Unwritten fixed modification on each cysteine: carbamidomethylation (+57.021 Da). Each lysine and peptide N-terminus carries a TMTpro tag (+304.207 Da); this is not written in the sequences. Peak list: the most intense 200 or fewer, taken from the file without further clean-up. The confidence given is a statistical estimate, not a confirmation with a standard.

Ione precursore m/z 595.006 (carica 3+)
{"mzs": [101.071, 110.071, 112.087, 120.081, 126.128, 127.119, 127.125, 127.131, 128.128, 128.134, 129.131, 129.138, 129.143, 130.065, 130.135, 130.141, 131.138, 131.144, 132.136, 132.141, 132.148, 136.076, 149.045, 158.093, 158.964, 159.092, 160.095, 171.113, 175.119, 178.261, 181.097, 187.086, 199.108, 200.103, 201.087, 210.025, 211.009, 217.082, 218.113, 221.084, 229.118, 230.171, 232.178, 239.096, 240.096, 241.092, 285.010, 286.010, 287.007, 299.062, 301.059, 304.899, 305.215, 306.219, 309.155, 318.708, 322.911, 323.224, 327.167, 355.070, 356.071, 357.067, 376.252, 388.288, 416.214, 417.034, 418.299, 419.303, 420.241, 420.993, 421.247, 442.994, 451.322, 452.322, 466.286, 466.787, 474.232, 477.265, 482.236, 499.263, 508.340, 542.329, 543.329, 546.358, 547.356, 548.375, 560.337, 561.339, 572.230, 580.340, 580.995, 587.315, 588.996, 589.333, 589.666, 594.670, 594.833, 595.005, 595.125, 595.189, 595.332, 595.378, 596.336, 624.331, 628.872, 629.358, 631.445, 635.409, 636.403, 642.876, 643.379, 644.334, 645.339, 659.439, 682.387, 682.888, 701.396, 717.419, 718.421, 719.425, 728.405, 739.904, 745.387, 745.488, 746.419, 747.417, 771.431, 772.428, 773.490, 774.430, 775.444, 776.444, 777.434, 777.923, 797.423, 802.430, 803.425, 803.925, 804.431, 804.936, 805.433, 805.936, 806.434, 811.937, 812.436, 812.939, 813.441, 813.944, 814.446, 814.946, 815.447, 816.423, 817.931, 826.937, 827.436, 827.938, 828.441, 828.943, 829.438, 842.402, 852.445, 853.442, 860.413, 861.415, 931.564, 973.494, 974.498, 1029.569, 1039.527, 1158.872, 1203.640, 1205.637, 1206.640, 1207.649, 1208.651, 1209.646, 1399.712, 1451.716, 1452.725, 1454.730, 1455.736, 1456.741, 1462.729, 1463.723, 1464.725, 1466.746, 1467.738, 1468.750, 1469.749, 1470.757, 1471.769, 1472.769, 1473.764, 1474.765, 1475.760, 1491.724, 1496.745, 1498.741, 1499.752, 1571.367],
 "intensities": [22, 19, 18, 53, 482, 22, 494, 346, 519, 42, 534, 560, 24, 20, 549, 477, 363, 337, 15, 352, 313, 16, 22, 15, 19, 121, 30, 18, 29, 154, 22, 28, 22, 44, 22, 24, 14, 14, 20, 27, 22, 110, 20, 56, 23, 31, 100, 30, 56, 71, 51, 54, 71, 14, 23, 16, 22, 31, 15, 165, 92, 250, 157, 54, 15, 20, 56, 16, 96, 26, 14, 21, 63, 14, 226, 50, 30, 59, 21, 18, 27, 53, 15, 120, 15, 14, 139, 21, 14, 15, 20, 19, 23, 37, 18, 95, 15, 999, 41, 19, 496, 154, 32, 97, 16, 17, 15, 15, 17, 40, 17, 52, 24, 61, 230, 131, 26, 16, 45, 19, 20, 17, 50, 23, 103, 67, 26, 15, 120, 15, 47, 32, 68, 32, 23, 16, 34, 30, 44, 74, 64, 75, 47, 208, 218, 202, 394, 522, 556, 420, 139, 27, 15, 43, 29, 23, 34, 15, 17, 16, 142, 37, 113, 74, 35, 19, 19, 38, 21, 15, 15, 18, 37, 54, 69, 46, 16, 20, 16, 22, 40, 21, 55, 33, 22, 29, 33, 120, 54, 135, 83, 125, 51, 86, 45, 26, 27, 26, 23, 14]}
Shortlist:
* DGFIDKND(-18.01)LR - 0.85
Elemental formula: C67[13C]14H129N17[15N]4O23
Intensity explained: 45%
Bond coverage: 6 of 9
Source protein: Myosin regulatory light chain 2, ventricular/cardiac muscle isoform (Myl2, P51667)
Protein positions: 41-50
Protein's organism: Mus musculus
Stretches of unproven order: I4-D5, N7-L9
Annotated peaks:
- 175.119: y1
- 499.263: y4
- 931.564: y5
- 466.286: y5++
- 580.340: y7++
- 682.387: y9++
- 420.241: b1
- 477.265: b2
- 624.331: b3
- 852.445: b5
- 642.876: b6++
- 158.093: y1-NH3
- 482.236: y4-NH3
- 1029.569: y6-NH3
- 588.996: parent-H2O+++
- 589.333: parent-NH3+++
- 595.005: parent+++
- 112.087: imm. R-NH3
- 120.081: imm. F
- 305.215: cleaved tag
- 126.128: reporter ion
- 127.119: reporter ion
- 127.125: reporter ion
- 127.131: reporter ion
- 128.128: reporter ion
- 128.134: reporter ion
- 129.131: reporter ion
- 129.138: reporter ion
- 129.143: reporter ion
- 130.135: reporter ion
- 130.141: reporter ion
- 131.138: reporter ion
- 131.144: reporter ion
- 132.136: reporter ion
- 132.141: reporter ion
- 132.148: reporter ion
- 306.219: cleaved tag isotope
- 421.247: b1 isotope
- 466.787: y5++ isotope
- 589.666: parent-NH3+++ isotope
- 643.379: b6++ isotope
- 682.888: y9++ isotope
- 853.442: b5 isotope

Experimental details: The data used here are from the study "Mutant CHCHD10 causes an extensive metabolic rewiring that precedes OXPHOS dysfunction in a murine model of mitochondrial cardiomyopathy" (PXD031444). The analysed material came from Mus musculus. The sample: material: heart. The peptides result from digestion with trypsin. MS instrument: Orbitrap Fusion Lumos | fragmentation: HCD.